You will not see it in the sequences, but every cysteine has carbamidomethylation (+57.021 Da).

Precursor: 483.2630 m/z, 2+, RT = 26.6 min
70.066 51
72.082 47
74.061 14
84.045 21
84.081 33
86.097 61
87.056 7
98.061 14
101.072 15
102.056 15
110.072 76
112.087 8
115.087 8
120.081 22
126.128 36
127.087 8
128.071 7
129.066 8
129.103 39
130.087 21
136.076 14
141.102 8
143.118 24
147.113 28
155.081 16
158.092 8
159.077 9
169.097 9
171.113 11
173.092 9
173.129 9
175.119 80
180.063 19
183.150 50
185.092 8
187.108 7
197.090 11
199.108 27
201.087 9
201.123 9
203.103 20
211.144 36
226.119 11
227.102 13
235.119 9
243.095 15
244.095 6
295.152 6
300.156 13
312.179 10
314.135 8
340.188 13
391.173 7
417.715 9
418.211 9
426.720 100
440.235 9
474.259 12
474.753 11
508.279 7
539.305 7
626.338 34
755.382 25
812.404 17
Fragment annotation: 175.119 y1; 312.179 y2; 440.235 y3; 755.382 y6; 426.720 y7++; 211.144 b2; 158.092 y1-NH3; 295.152 y2-NH3; 417.715 y7-H2O++; 418.211 y7-NH3++; 508.279 b5-H2O; 183.150 a2; 474.259 prec-H2O++; 474.753 prec-NH3++; 169.097 int(VS-H2O); 187.108 int(VS); 70.066 imm(P); 72.082 imm(V); 84.045 imm(E-H2O); 86.097 imm(L/I); 101.072 imm(Q); 102.056 imm(E); 110.072 imm(H); 112.087 imm(R-NH3)
Matches:
  LPVSEQHR (0.95)
Calculated monoisotopic mass: 964.5090 Da | Protein's organism: Caenorhabditis elegans | Peptide ends: one end was not made by the enzyme | Order not shown by the fragments: V3-E5

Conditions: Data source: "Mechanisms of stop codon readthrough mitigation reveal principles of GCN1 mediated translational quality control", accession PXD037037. The study's record names Caenorhabditis elegans and Homo sapiens. enzyme=trypsin. The fragmentation method was HCD, and the measurements were made on Q Exactive HF.